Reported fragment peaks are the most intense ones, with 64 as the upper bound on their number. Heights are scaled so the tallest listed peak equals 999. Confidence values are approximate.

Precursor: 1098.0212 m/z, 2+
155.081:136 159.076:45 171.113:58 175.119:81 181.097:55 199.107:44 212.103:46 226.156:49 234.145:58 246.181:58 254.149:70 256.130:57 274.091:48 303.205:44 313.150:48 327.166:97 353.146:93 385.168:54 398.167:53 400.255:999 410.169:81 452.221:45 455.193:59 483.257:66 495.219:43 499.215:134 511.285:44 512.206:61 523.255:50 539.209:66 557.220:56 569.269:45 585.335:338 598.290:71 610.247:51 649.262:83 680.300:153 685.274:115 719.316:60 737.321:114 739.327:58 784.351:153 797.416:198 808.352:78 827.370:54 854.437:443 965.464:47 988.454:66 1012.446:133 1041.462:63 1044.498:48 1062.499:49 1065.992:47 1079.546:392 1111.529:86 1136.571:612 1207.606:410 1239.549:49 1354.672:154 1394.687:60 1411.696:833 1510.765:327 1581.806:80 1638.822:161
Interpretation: GEN[+0.9840]GPTGAVGFAGPQGPDGQPGVK (90%)
Modifications: deamidation on N3
Formula: C94H143N27O34
Mass error: -0.6 ppm
Explained intensity: 75%
Bond coverage: 14 of 23
Protein: Collagen type V alpha 2 chain (COL5A2, A0A8C0N620)
Protein positions: 837-860
Neutral mass: 2194.028 Da
Stretches of unproven order: G1-T6, P14-Q15, P17-D18, G19-Q20, V23-K24
Fragment ions:
155.081,int. GP
159.076,a_2
171.113,int. AV
181.097,int. PT-H2O
199.107,int. PT
246.181,y_2
254.149,int. PGV
256.130,int. GPT
303.205,y_3
313.150,int. GPTG
327.166,int. PTGA
398.167,int. QGPD
400.255,y_4
483.257,int. PTGAVG
495.219,int. PQGPD
511.285,y_5-NH3
539.209,b_6-H2O
557.220,b_6
585.335,y_6
685.274,b_8
784.351,b_9
797.416,y_8
854.437,y_9
965.464,y_10-NH3
1041.462,b_12-H2O
1079.546,y_11
1136.571,y_12
1207.606,y_13
1354.672,y_14
1411.696,y_15
1510.765,y_16
1581.806,y_17
1638.822,y_18

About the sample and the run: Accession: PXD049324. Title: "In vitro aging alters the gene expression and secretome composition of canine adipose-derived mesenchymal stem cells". This sample is of Canis lupus familiaris origin. Sample conditions: strain: adipose-derived mesenchymal stem cells; material: secretome (conditioned culture medium); health: healthy donor; medium: serum-free DMEM low glucose, 48 h; extract: TCA/deoxycholate protein precipitation, trypsin digest. enzyme=trypsin. The instrument was Q Exactive Plus.